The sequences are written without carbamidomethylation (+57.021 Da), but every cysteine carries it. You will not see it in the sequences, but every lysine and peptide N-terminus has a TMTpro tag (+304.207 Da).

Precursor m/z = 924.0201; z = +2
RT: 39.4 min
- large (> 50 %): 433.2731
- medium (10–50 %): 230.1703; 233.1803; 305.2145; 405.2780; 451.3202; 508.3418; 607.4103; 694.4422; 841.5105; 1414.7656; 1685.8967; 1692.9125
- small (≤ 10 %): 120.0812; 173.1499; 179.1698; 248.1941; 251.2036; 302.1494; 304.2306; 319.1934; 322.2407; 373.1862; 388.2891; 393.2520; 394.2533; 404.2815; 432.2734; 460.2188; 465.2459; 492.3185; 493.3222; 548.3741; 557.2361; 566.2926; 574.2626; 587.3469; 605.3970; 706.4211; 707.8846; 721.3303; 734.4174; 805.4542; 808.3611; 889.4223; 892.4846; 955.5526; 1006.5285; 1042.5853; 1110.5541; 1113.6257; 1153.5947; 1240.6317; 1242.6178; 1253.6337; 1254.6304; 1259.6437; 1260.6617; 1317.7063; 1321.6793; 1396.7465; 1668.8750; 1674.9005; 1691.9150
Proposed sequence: QPGFASNFSVGK (0.99)
Elemental formula: C72[13C]14H133N17[15N]4O23
Intensity explained: 69%
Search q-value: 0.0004
Neutral mass: 1846.026 Da
Fragment assignments: 433.2731 b1, 508.3418 y2, 1414.7656 y11, 405.2780 a1, 305.2145 tag ion, 694.4422 y4, 451.3202 y1, 607.4103 y3, 841.5105 y5, 1042.5853 y7, 734.4174 b4, 1113.6257 y8, 706.4211 a4, 805.4542 b5, 955.5526 y6, 587.3469 b3, 1153.5947 b8, 1240.6317 b9, 373.1862 PGFA internal, 1396.7465 y11-H2O, 302.1494 PGF internal, 1006.5285 b7, 574.2626 PGFASN internal, 892.4846 b6, 707.8846 y11++, 460.2188 PGFAS internal, 120.0812 F immonium, 1321.6793 b10-H2O, 1317.7063 y10

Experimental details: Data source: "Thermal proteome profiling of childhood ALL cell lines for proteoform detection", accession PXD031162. Species: Homo sapiens. Experimental condition: material: cells; health: childhood B cell precursor acute lymphoblastic leukemia; extract: soluble protein after heat treatment; fraction: 56. The peptides result from digestion with trypsin. MS instrument: Q Exactive HF | fragmentation: HCD.